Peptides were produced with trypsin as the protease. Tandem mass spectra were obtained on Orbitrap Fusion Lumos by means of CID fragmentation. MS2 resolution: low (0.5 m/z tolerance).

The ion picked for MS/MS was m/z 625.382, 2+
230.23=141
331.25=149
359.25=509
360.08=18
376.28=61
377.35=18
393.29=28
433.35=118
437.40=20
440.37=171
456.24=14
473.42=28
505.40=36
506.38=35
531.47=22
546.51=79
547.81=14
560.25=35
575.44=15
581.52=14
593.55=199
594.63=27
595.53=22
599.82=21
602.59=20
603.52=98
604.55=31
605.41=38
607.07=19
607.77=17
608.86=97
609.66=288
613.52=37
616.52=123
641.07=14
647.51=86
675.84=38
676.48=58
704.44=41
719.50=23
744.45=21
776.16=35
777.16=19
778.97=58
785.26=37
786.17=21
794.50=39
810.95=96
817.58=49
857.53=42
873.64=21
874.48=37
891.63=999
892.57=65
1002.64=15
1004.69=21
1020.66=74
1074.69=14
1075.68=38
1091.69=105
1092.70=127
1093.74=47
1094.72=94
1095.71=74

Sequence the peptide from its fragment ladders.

Taking the precursor at m/z 625.382 with its charge of 2+, we get a neutral mass of 1248.749 Da.

From a start of water plus a proton (19.018), the y ions read from the C-terminal end:
y1 376.28: +357.26 = K(+229.16)
y2 433.35: +57.07 = G
y3 546.51: +113.16 = L/I
y4 647.51: +101.00 = T
y5 794.50: +146.99 = F
y6 891.63: +97.13 = P
Step from the last y ion to MH+: 358.13 = E with the terminal +229.16

b series from the N-terminal end, starting value H+ (1.007):
b1 359.25: +358.24 = E with the terminal +229.16
b3 603.52: +244.27 = a gap that fits D + E, or F + P, or L/I + M, or M(+15.99) + P (order open)
b4 704.44: +100.92 = T
b5 817.58: +113.14 = L/I
b6 874.48: +56.90 = G
Delta (MH+ - H2O - last b): 357.27 = K(+229.16)

The match is the peptide [TMT6plex]-EPFTLGK[TMT6plex]. Its calculated mass is 1248.748 Da. These steps cannot tell L from I.

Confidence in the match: almost certain, 99%
Ion assignments: y6+ = 891.63, b1+ = 359.25, a1+ = 331.25, precursor-H2O++ = 616.52, y2+ = 433.35, b3+ = 603.52, y4+ = 647.51, y3+ = 546.51, y6+ isotope = 892.57, y1+ = 376.28, a4+ = 676.48, b5+ = 817.58, b4+ = 704.44, y5+ = 794.50, b6+ = 874.48, b3+ isotope = 604.55, y6-H2O+ = 873.64, y1+ isotope = 377.35, b1+ isotope = 360.08, a3+ = 575.44